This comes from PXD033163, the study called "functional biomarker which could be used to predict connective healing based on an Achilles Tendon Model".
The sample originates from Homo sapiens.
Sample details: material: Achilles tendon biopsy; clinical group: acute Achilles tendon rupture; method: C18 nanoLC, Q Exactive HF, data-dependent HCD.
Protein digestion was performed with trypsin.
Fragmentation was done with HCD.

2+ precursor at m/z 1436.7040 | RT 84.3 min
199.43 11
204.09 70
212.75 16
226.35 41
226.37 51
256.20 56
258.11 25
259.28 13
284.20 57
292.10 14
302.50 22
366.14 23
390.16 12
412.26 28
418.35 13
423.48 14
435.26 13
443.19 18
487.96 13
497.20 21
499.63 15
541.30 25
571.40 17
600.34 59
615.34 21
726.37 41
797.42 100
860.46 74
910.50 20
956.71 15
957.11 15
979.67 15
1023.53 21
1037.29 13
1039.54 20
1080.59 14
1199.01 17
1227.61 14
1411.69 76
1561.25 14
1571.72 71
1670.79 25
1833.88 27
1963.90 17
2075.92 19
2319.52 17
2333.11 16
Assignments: {"797.42": "b7+", "1411.69": "y12+", "860.46": "y7+", "1571.72": "y13+", "600.34": "y5+", "284.20": "b2+", "256.20": "a2+", "726.37": "b6+", "412.26": "b3+", "1833.88": "y15+", "1670.79": "y14+", "258.11": "QE internal", "541.30": "b4+", "1023.53": "y8+", "910.50": "b8+", "1039.54": "b9+", "443.19": "QEGQ internal", "1227.61": "y10+"}
Peptide call: (+57.02)-LLQEGQALEYVC(+57.02)PSGFYPYPVQTR (confidence 75%)